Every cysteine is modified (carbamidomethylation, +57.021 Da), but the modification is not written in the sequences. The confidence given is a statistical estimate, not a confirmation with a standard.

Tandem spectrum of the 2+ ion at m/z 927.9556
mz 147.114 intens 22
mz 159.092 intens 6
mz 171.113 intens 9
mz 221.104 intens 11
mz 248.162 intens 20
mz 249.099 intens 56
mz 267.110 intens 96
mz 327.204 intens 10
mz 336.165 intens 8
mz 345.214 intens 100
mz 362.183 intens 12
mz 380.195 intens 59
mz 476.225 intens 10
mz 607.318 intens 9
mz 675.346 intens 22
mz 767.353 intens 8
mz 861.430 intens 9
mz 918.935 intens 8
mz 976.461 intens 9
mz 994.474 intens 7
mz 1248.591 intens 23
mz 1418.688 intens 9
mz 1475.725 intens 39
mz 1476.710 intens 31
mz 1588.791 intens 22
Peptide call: EHLGGICLNWGCIPTK
Confidence: secure, 99%
Mods: only the fixed ones; Monoisotopic mass: 1853.8917 Da; Intensity explained: 92%; Bond coverage: 10 of 15; Protein: Dihydrolipoyl dehydrogenase (lpdA-1, Q57D13); Stretches of unproven order: E1-H2, G5-I6, L8-N9, G11-I13
Interpreted peaks:
147.114: y1
248.162: y2
345.214: y3
675.346: y6
861.430: y7
1248.591: y10
1418.688: y12
1475.725: y13
1588.791: y14
267.110: b2
380.195: b3
607.318: b6
767.353: b7
994.474: b9
327.204: y3-H2O
249.099: b2-H2O
362.183: b3-H2O
476.225: b5-H2O
976.461: b9-H2O
918.935: parent-H2O(2+)
171.113: LG internal
159.092: immonium W

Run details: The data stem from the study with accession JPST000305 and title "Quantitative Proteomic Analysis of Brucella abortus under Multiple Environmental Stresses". The sample was sourced from Brucella abortus. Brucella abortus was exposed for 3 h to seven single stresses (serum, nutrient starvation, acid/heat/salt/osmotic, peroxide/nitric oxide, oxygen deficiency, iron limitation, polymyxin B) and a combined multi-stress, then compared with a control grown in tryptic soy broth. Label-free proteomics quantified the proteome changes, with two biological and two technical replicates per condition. Experimental condition: strain: 104-M; material: cells. The digest was prepared with trypsin. These spectra were measured on Q Exactive.